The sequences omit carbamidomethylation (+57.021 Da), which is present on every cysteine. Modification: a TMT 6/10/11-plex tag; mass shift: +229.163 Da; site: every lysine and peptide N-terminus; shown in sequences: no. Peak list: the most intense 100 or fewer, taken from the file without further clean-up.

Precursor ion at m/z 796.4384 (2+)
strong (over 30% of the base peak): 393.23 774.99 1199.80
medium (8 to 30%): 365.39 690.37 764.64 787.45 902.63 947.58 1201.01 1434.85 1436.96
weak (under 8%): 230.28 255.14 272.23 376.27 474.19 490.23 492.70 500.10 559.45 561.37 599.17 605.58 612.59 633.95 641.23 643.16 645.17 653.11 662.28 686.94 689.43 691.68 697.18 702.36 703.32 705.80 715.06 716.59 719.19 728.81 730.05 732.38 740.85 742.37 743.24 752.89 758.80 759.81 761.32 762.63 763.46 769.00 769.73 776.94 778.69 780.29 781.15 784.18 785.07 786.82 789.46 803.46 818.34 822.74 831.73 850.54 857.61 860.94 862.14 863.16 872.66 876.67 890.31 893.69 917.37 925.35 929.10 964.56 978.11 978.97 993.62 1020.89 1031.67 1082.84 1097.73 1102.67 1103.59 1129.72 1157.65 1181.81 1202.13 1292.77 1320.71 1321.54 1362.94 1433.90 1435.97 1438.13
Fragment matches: y_2 (272.23), y_6 (702.36), y_7 (789.46), y_8 (902.63), y_9 (1031.67), y_10 (1102.67), y_11 (1199.80), b_1 (393.23), b_3 (561.37), b_4 (690.37), b_5 (803.46), b_7 (947.58), b_9 (1157.65), b_10 (1320.71), a_1 (365.39), a_9 (1129.72), precursor-H2O^2 (787.45), y_6 iso1 (703.32), y_10 iso1 (1103.59), b_10 iso1 (1321.54)
Top hit: YPAELSGPLYPR (99%)
Precursor mass error: +0.9 ppm
Explained intensity: 48%
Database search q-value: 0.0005
Source protein: Cobalamin synthesis protein P47K (PAPYR_6463, A0ABQ8UME8)
Residues: 608-619
Protein's organism: Paratrimastix pyriformis
Neutral mass: 1590.862 Da
Specificity: one end was not made by the enzyme

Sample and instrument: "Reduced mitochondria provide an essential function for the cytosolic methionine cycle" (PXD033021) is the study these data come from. Sampled organism(s): Paratrimastix pyriformis. Conditions of this sample: material: cells; tmt channels: differential centrifugation subcellular fractions (LOPIT). Protease: trypsin. MS2 spectra: CID, acquired on Orbitrap Fusion. Fragment tolerance: 0.5 m/z.